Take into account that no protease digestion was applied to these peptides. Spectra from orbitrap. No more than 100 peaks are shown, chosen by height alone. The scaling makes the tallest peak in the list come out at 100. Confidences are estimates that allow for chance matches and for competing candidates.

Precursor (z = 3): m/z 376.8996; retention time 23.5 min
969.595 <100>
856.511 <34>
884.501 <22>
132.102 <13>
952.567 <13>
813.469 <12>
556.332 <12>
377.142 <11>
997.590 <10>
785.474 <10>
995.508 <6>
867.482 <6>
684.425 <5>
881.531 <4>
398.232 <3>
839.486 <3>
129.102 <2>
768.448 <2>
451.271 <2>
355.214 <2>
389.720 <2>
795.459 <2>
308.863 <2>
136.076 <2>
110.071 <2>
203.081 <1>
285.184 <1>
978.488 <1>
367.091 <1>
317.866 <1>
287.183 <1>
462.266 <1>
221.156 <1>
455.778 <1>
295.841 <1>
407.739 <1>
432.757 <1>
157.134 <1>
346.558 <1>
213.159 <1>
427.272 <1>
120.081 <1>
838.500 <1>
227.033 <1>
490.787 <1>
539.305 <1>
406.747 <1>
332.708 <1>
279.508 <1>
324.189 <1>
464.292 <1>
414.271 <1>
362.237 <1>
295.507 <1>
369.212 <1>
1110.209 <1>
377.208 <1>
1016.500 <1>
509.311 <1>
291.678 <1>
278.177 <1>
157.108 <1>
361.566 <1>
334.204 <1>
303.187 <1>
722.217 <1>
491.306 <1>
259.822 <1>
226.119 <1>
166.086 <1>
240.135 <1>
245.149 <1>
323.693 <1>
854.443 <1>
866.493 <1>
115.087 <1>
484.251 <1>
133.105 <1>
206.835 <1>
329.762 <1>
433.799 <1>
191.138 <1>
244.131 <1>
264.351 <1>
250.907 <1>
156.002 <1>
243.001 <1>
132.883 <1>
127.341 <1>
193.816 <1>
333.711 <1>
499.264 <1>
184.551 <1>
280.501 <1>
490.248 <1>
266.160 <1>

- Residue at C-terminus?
  L/I (leucine or isoleucine).

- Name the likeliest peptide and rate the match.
  RRKDKEAIL [confident]

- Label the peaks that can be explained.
  a8 969.60 | a7 856.51 | b7 884.50 | y1 132.10 | b6 813.47 | b4 556.33 | b8 997.59 | a6 785.47 | b7-NH3 867.48 | b5 684.43 | b6-H2O^2 398.23 | b6-H2O 795.46 | y5^2 287.18 | b3^2 221.16 | b8-NH3^2 490.79 | b4-NH3 539.31 | y5-H2O^2 278.18 | b2^2 157.11 | b5-NH3^2 334.20 | b7-H2O 866.49 | y1+i 133.11

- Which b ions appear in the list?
  b2, b3, b4, b5, b6, b7 and b8.

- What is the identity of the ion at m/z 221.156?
  The peak at m/z 221.156 comes from b3^2, that is, the first 3 residues (RRK), charge 2+.

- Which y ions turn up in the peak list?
  y1 and y5.

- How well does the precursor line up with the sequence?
  The calculated m/z equals 376.8998; accordingly, the error equals -0.5 ppm.